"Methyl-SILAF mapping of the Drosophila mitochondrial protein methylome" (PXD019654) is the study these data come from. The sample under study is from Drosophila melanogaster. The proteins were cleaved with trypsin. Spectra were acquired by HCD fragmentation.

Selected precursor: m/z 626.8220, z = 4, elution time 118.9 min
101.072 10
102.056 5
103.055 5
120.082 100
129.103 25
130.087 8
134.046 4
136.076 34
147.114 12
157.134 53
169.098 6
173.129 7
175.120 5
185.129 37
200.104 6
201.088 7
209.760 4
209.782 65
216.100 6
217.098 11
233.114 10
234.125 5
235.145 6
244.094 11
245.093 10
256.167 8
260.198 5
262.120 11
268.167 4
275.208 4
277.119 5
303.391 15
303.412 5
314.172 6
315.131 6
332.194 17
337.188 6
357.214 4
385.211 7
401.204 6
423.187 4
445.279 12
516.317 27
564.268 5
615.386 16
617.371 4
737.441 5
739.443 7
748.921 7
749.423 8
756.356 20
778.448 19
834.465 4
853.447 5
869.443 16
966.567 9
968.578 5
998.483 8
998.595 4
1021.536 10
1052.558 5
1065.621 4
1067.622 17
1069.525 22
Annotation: 101.072 -> imm(Q) | 102.056 -> imm(E) | 120.082 -> imm(F) | 129.103 -> y1-H2O | 130.087 -> y1-NH3 | 136.076 -> imm(Y) | 147.114 -> y1 | 234.125 -> a2 | 245.093 -> b2-NH3 | 262.120 -> b2 | 315.131 -> NEA internal | 332.194 -> y3 | 445.279 -> y4 | 516.317 -> y5 | 615.386 -> y6 | 778.448 -> y7
Sequences that fit:
1. FNEAQDESKKLYC(cam)IYVAIGQK (probable, 90%)
Error: +6.9 ppm
Matched intensity: 40%
Protein match: ATP synthase subunit alpha, mitochondrial (blw, P35381)
Observed mass: 2503.259 Da
Stretches of unproven order: F1-N2, E3-I14, G19-Q20